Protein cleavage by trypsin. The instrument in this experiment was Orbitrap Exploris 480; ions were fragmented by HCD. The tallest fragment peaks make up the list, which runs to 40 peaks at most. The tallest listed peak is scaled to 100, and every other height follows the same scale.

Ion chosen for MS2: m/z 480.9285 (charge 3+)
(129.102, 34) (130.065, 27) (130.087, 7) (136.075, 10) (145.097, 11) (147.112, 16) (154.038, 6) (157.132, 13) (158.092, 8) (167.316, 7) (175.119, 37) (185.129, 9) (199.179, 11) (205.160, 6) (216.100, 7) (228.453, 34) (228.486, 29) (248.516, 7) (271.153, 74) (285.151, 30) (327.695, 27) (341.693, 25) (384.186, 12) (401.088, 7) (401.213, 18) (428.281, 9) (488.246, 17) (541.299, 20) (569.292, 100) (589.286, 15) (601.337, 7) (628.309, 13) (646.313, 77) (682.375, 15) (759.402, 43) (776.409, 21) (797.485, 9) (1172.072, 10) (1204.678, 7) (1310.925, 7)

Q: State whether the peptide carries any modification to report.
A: None.

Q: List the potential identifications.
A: FRQHLLGTSPER
Assignment confidence: almost certain, 99%

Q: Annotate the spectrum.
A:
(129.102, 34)[?] (130.065, 27)[?] (130.087, 7)[?] (136.075, 10)[?] (145.097, 11)[?] (147.112, 16)[?] (154.038, 6)[?] (157.132, 13)[?] (158.092, 8)[y1-NH3+] (167.316, 7)[?] (175.119, 37)[y1+] (185.129, 9)[?] (199.179, 11)[?] (205.160, 6)[?] (216.100, 7)[?] (228.453, 34)[?] (228.486, 29)[?] (248.516, 7)[?] (271.153, 74)[?] (285.151, 30)[b4++] (327.695, 27)[?] (341.693, 25)[b5++] (384.186, 12)[y3-NH3+] (401.088, 7)[?] (401.213, 18)[y3+] (428.281, 9)[?] (488.246, 17)[y4+] (541.299, 20)[a4+] (569.292, 100)[b4+] (589.286, 15)[y5+] (601.337, 7)[?] (628.309, 13)[y6-H2O+] (646.313, 77)[y6+] (682.375, 15)[b5+] (759.402, 43)[y7+] (776.409, 21)[?] (797.485, 9)[?] (1172.072, 10)[?] (1204.678, 7)[?] (1310.925, 7)[?]

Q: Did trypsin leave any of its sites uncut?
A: 1 skipped, after R2.